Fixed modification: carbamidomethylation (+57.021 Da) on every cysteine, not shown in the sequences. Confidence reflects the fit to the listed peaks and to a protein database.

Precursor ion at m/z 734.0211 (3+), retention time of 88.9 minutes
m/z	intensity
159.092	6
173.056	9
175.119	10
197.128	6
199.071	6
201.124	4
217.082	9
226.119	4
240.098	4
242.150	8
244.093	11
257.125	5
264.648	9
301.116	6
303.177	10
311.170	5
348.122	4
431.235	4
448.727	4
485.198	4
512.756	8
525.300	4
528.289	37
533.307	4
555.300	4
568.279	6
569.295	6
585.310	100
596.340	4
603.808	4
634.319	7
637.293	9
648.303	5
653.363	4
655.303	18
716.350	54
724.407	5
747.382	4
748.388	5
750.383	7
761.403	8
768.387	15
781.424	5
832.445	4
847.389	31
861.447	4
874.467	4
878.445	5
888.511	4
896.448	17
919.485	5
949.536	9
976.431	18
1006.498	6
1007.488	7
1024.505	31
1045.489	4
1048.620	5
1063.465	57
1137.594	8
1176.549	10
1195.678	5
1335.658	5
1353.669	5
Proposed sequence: DGAGPSGLLQQISEMMGPQGAR (confidence 0.99)
Share of listed intensity explained: 78%
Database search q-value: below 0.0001
Precursor neutral mass: 2199.041 Da
Residues the ladder does not order: D1-G2, P5-S6, G7-L8, G20-A21
Ion assignments:
mz,ion
175.119,y1+
303.177,y3+
431.235,y4+
528.289,y5+
264.648,y5++
585.310,y6+
716.350,y7+
847.389,y8+
976.431,y9+
1063.465,y10+
1176.549,y11+
173.056,b2+
244.093,b3+
301.116,b4+
485.198,b6+
655.303,b8+
768.387,b9+
896.448,b10+
1024.505,b11+
1137.594,b12+
1353.669,b14+
568.279,y6-NH3+
637.293,b8-H2O+
750.383,b9-H2O+
1006.498,b11-H2O+
1335.658,b14-H2O+
199.071,int. SE-H2O
201.124,int. IS
217.082,int. SE
226.119,int. PQ
242.150,int. LQ
257.125,int. QQ
348.122,int. SEM
596.340,int. PSGLLQ

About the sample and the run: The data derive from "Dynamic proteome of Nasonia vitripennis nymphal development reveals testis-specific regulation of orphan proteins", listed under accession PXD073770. Origin (species): Nasonia vitripennis. Digestion enzyme: trypsin. Analysis was carried out on Q Exactive HF.